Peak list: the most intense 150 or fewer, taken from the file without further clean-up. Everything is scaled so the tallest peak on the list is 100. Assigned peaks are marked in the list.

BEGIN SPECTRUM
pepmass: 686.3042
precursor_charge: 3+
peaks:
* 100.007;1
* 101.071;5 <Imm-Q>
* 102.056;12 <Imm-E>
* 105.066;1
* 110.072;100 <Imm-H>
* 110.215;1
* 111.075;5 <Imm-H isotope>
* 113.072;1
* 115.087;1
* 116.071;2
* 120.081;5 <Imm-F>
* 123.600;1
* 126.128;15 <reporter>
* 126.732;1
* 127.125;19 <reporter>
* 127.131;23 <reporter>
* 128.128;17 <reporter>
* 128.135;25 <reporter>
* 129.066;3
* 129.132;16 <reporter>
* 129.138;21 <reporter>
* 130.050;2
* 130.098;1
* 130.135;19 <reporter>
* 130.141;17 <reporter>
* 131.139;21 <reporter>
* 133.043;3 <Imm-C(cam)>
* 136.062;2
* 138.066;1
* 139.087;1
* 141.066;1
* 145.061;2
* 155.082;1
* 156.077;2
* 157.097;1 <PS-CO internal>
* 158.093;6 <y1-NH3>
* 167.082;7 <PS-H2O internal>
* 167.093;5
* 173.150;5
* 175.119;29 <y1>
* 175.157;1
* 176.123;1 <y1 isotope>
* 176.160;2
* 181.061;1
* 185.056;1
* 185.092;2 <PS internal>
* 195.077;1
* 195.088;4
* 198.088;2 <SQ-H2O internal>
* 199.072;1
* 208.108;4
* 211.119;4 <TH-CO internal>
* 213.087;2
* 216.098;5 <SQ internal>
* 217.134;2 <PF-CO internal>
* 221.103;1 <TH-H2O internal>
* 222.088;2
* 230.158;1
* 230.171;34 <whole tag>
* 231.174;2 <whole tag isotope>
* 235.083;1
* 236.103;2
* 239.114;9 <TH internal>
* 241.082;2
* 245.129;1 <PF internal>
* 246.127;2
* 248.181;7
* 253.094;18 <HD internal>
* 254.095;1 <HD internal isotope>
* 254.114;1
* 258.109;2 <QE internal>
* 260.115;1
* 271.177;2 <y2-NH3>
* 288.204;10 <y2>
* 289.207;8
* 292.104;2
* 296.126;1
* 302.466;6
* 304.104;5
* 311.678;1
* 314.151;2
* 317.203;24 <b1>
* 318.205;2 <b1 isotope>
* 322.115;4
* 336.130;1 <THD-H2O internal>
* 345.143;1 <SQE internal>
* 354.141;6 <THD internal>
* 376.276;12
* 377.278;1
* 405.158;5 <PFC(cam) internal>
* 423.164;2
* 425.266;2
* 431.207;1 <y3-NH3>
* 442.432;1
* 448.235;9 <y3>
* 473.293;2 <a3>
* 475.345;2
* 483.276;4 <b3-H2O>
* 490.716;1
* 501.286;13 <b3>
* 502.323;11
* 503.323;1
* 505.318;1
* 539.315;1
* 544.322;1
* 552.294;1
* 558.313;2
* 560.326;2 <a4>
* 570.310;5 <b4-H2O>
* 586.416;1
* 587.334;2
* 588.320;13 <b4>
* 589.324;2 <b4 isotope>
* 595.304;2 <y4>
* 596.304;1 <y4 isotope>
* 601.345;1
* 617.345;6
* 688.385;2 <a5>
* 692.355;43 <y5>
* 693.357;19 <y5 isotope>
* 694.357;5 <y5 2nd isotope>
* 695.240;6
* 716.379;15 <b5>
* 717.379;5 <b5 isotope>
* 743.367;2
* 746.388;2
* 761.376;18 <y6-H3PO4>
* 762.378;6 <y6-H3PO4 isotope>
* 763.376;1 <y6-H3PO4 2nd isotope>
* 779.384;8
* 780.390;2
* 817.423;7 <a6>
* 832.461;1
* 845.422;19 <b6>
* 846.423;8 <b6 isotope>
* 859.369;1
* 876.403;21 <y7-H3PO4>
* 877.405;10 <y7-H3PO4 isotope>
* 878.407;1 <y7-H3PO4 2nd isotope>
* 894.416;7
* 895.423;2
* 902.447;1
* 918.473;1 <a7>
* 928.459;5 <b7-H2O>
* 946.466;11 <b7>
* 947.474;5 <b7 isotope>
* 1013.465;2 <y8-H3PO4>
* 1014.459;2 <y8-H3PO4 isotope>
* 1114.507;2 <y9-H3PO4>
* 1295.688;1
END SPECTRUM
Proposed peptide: (tmt)-SPSSQETHDS(ph)PFC(cam)LR - 99%
Modified residues: a TMT 6/10/11-plex tag on the N-terminus, phosphorylation on S10 and carbamidomethylation on C13; Chemical formula: C80[13C]4H131N23[15N]O32PS; Calculated monoisotopic mass: 2055.8924 Da; Intensity explained: 80%; Bonds covered: 11 of 14; Taxon: Homo sapiens; Neutral mass: 2055.891 Da; Order not fixed by the main ion series: P2-S3, H8-S10

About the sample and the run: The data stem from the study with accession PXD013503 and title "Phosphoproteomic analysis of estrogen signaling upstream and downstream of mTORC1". Species sampled: Homo sapiens. Sample conditions: strain: MCF-7; material: cells; mixed conditions: estrogen; estrogen plus rapamycin. The spectra were recorded on Q Exactive.